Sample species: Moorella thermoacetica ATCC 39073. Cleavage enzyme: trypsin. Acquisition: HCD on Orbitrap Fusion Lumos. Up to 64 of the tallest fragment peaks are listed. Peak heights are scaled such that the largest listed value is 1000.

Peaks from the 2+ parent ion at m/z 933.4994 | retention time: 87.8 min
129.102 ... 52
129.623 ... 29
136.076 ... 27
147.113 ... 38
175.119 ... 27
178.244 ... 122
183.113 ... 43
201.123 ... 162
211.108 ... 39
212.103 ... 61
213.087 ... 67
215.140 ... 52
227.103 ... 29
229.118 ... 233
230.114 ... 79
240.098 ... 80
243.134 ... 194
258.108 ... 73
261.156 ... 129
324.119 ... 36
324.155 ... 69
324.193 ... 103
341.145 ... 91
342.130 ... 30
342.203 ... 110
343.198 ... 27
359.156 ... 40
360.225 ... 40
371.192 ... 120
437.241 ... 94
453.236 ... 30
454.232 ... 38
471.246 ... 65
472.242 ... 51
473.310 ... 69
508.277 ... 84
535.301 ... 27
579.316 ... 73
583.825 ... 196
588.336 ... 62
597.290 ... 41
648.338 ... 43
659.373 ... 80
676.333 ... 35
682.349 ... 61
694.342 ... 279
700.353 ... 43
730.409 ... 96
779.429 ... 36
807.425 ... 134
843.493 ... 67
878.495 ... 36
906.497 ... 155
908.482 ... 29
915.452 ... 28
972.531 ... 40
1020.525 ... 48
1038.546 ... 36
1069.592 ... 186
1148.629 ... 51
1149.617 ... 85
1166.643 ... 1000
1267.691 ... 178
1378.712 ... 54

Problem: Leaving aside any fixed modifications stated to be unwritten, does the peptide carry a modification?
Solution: The answer is no.

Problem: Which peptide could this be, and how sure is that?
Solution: EVLEQTPPELAADLVNK - firm, 99%

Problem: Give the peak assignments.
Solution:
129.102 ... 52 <y1-H2O>
129.623 ... 29 <n/a>
136.076 ... 27 <n/a>
147.113 ... 38 <y1>
175.119 ... 27 <n/a>
178.244 ... 122 <n/a>
183.113 ... 43 <n/a>
201.123 ... 162 <a2>
211.108 ... 39 <b2-H2O>
212.103 ... 61 <internal QT-H2O>
213.087 ... 67 <n/a>
215.140 ... 52 <internal LE-CO>
227.103 ... 29 <internal PE>
229.118 ... 233 <b2>
230.114 ... 79 <internal QT>
240.098 ... 80 <internal EQ-H2O>
243.134 ... 194 <internal LE>
258.108 ... 73 <internal EQ>
261.156 ... 129 <y2>
324.119 ... 36 <n/a>
324.155 ... 69 <internal PPE>
324.193 ... 103 <b3-H2O>
341.145 ... 91 <internal EQT-H2O>
342.130 ... 30 <n/a>
342.203 ... 110 <b3>
343.198 ... 27 <y3-NH3>
359.156 ... 40 <internal EQT>
360.225 ... 40 <y3>
371.192 ... 120 <internal LEQ>
437.241 ... 94 <internal PPEL>
453.236 ... 30 <b4-H2O>
454.232 ... 38 <n/a>
471.246 ... 65 <b4>
472.242 ... 51 <internal LEQT>
473.310 ... 69 <y4>
508.277 ... 84 <internal PPELA>
535.301 ... 27 <y10^2>
579.316 ... 73 <internal PPELAA>
583.825 ... 196 <y11^2>
588.336 ... 62 <y5>
597.290 ... 41 <internal PELAAD>
648.338 ... 43 <n/a>
659.373 ... 80 <y6>
676.333 ... 35 <n/a>
682.349 ... 61 <b6-H2O>
694.342 ... 279 <n/a>
700.353 ... 43 <b6>
730.409 ... 96 <y7>
779.429 ... 36 <n/a>
807.425 ... 134 <n/a>
843.493 ... 67 <y8>
878.495 ... 36 <n/a>
906.497 ... 155 <n/a>
908.482 ... 29 <n/a>
915.452 ... 28 <n/a>
972.531 ... 40 <y9>
1020.525 ... 48 <n/a>
1038.546 ... 36 <n/a>
1069.592 ... 186 <y10>
1148.629 ... 51 <y11-H2O>
1149.617 ... 85 <y11-NH3>
1166.643 ... 1000 <y11>
1267.691 ... 178 <y12>
1378.712 ... 54 <y13-NH3>

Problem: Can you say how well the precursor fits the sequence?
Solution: Taking 933.4964 as the calculated m/z, the error equals +3.2 ppm.

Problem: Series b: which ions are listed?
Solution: b2, b3, b4 and b6.

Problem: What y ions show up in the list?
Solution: y1, y2, y3, y4, y5, y6, y7, y8, y9, y10, y11 and y12.

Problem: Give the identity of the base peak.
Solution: The ion observed at m/z 1166.643 is y11. It represents the last 11 residues (PPELAADLVNK), charge 1+.